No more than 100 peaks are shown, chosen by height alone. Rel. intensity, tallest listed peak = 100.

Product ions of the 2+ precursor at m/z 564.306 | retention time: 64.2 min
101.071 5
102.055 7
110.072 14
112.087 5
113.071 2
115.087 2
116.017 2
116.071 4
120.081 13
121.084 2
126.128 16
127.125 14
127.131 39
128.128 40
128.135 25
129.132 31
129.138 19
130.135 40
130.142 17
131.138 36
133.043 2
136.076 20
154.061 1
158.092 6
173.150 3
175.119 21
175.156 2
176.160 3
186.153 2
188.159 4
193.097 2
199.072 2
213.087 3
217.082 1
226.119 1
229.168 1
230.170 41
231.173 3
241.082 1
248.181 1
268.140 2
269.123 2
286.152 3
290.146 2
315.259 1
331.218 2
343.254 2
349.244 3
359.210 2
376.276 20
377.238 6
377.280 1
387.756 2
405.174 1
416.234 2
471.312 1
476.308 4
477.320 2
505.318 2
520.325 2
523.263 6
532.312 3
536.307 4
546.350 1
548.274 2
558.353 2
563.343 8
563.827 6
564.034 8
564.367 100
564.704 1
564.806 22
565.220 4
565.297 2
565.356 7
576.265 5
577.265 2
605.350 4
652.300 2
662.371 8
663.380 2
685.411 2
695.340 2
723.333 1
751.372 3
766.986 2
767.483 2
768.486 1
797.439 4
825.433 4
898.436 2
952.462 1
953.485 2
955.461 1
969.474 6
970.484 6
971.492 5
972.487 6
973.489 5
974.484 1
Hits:
- [TMT6plex]-FVEGYQR, probability 99%
Elemental formula: C49[13C]4H79N12[15N]O14; Bond coverage: 6 of 6; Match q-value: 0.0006; Protein: Uncharacterized protein (LOC480601, A0A8I3NA82); Species: Canis lupus
Peak labels:
whole tag 230.17
reporter 130.14
reporter 128.13
reporter 127.13
reporter 131.14
reporter 129.13
reporter 128.14
y1 175.12
immonium Y 136.08
reporter 129.14
reporter 130.14
reporter 126.13
reporter 127.13
immonium F 120.08
b4 662.37
immonium E 102.06
y4 523.26
b1 377.24
y1-NH3 158.09
immonium Q 101.07
immonium R-NH3 112.09
b3 605.35
b2 476.31
a5 797.44
b5 825.43
a1 349.24
y2-NH3 286.15
y6 751.37
whole tag isotope 231.17
b4 isotope 663.38
y5 652.30
b6 953.49
immonium F isotope 121.08

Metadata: organism=Canis lupus familiaris. The proteins were cleaved with trypsin. Acquisition instrument: Q Exactive Plus.